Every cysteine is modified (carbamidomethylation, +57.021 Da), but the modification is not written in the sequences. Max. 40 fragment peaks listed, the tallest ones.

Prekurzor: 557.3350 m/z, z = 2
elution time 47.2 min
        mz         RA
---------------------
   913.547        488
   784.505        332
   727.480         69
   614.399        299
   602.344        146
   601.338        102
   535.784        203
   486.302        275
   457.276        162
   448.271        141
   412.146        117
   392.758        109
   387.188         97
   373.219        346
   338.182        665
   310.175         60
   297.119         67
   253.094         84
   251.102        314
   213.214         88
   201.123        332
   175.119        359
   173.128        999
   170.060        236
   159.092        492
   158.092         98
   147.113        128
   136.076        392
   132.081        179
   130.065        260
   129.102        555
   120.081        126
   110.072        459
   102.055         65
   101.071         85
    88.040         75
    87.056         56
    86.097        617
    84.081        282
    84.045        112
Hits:
- SIEGLKLPTR: 0.99
Bonds covered: 7 of 9
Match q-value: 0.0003
Species: Dreissena polymorpha
Precursor neutral mass: 1112.655 Da
Order taken from the database: S1-I2, P8-T9
Annotated peaks:
a2	173.128
imm L/I	86.097
y8	913.547
y1	175.119
y3	373.219
y7	784.505
b2	201.123
y5	614.399
imm K-17	84.081
y4	486.302
y8^2	457.276
y8-18^2	448.271
imm E-18	84.045
y7^2	392.758
y1-17	158.092
b4	387.188
y6	727.480
imm E	102.055

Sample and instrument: Organism of origin: Dreissena polymorpha. The proteins had been digested by trypsin. Note that the instrument was Q Exactive HF.